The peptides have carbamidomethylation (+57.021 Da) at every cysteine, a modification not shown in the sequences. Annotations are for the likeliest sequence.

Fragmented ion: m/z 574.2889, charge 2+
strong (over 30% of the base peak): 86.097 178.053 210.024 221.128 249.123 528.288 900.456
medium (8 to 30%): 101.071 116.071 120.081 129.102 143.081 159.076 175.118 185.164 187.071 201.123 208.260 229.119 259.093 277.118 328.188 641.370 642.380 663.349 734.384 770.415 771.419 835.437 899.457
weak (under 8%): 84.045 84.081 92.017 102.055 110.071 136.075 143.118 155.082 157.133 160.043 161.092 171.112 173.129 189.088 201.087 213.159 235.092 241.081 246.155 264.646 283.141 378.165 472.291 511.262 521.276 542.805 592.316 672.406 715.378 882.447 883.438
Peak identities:
y1	175.118
y2	246.155
y5	528.288
y5++	264.646
y6	641.370
y7	770.415
y8	899.457
b2	249.123
b3	378.165
y5-NH3	511.262
a2	221.128
int. EE-H2O	241.081
int. EE	259.093
int. FE	277.118
int. PAN	283.141
E-H2O immonium	84.045
L/I immonium	86.097
E immonium	102.055
F immonium	120.081
Top hit: TFEELPANAR (confidence 0.99)
Elemental formula: C50H78N14O17
Calculated monoisotopic mass: 1146.5669 Da
Precursor mass error: -3.2 ppm
Matched intensity: 46%
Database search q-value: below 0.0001

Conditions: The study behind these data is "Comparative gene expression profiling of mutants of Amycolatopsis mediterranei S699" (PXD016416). Sample source (organism): Amycolatopsis mediterranei S699. Experimental condition: material: cells. Proteins were subjected to digestion with trypsin. MS used: Q Exactive.